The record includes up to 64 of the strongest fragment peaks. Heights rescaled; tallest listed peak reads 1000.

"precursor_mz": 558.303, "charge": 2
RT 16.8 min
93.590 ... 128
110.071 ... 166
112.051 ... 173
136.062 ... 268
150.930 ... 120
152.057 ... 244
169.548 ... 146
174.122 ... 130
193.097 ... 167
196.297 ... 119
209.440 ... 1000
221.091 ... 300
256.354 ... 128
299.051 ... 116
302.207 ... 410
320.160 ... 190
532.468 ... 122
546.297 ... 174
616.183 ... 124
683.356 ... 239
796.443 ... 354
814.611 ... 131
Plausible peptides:
* GYVLHENKR (prob. 99%)
Modified residues: none; Molecular formula: C49H78N16O14; Matched intensity: 32%; Bond coverage: 4 of 8; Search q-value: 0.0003; Precursor neutral mass: 1114.591 Da; Stretches of unproven order: G1-Y2, E6-R9
Peak identities:
796.443,y6
221.091,b2
683.356,y5
320.160,b3
546.297,y4
193.097,a2
110.071,H immonium

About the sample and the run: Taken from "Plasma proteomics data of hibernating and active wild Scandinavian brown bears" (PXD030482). This sample is of Ursus arctos arctos origin. Experimental condition: material: blood plasma (EDTA); extract: 50K MWCO filter permeate. Digestion: trypsin. Instrument = Q Exactive HF; fragmentation = HCD.